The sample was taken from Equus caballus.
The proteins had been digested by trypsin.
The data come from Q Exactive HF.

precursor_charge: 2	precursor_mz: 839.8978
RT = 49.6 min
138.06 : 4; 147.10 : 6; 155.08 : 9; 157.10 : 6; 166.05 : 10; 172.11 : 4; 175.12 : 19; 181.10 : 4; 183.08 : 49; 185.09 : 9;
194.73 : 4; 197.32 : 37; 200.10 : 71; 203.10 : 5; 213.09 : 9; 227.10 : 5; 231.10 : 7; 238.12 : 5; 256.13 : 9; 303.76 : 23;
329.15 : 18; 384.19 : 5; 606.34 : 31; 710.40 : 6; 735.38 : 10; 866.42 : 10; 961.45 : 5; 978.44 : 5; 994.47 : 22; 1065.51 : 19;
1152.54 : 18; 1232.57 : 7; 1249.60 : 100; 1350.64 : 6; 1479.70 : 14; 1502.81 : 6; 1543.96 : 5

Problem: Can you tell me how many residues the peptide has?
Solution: A total of 15 residues.

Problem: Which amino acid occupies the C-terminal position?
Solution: That is arginine (R).

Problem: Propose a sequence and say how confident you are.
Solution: AQETPSAQMEGFLNR
Probability: 99%

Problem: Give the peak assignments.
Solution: internal PS-CO 157.10, a2 172.11, y1 175.12, b2-NH3 183.08, internal PS 185.09, b2 200.10, internal ET-CO 203.10, internal ET-H2O 213.09, internal ET 231.10, internal PSA-H2O 238.12, internal PSA 256.13, b3 329.15, internal PSAQ 384.19, y5 606.34, y6 735.38, y7 866.42, y8 994.47, y9 1065.51, y10 1152.54, y11-NH3 1232.57, y11 1249.60, y12 1350.64, y13 1479.70

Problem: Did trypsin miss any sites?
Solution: No missed sites.

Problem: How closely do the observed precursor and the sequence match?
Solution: Theory gives m/z 839.8963; the error is then +1.8 ppm.